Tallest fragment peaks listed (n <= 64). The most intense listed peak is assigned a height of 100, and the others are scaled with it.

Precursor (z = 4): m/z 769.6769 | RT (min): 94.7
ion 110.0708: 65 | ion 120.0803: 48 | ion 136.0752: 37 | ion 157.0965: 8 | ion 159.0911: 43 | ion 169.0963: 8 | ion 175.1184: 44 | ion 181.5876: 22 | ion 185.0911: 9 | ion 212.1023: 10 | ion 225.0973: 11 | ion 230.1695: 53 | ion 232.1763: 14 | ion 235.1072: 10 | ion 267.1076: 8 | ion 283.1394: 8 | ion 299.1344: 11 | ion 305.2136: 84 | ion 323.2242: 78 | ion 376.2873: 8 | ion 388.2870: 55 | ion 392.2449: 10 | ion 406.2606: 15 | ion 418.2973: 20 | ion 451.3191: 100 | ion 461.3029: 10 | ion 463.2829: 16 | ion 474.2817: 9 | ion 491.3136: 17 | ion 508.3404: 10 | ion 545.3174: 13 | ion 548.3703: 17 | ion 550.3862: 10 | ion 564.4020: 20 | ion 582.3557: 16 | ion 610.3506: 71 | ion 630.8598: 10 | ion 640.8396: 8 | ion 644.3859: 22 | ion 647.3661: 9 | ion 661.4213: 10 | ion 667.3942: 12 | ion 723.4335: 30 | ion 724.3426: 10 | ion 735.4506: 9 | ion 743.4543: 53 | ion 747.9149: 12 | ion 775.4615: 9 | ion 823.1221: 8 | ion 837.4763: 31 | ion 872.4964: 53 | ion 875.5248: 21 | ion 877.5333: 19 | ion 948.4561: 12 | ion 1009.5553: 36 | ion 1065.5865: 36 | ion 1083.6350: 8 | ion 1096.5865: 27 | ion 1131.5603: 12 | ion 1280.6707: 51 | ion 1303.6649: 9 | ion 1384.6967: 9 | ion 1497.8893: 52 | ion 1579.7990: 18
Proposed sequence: (tmtpro)-TGFINLDK(tmtpro)PSNPSSHEVVAWIR
Probability correct: 0.99
Modifications: a TMTpro tag on the N-terminus and a TMTpro tag on K8
Molecular formula: C127[13C]14H221N33[15N]4O39
Monoisotopic mass: 3074.6798 Da
Error: -0.4 ppm
Share of listed intensity explained: 57%
Backbone bonds with an ion: 16 of 21
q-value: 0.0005
Observed mass: 3074.678 Da
Order not fixed by the main ion series: L6-D7, P9-N11, P12-S13, W20-I21
Assigned peaks: immonium H 110.0708; immonium F 120.0803; int(PS-CO) 157.0965; immonium W 159.0911; y1 175.1184; int(PS) 185.0911; int(NP) 212.1023; int(SH) 225.0973; int(HE) 267.1076; int(PSN) 299.1344; cleaved tag 305.2136; b1 406.2606; b2 463.2829; y3 474.2817; y4 545.3174; a3 582.3557; b3 610.3506; y11++ 640.8396; y5 644.3859; int(LDK(tmtpro)) 661.4213; b4 723.4335; y6 743.4543; int(NLDK(tmtpro)) 775.4615; b5 837.4763; y7 872.4964; y8 1009.5553; b7 1065.5865; y9 1096.5865; y11 1280.6707; b8 1497.8893

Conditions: The origin of the sample is Mus musculus. The sample: material: chondrocytes; extract: total protein (unenriched); fraction: 03. Cleavage enzyme: trypsin. For these measurements the instrument was Orbitrap Fusion Lumos.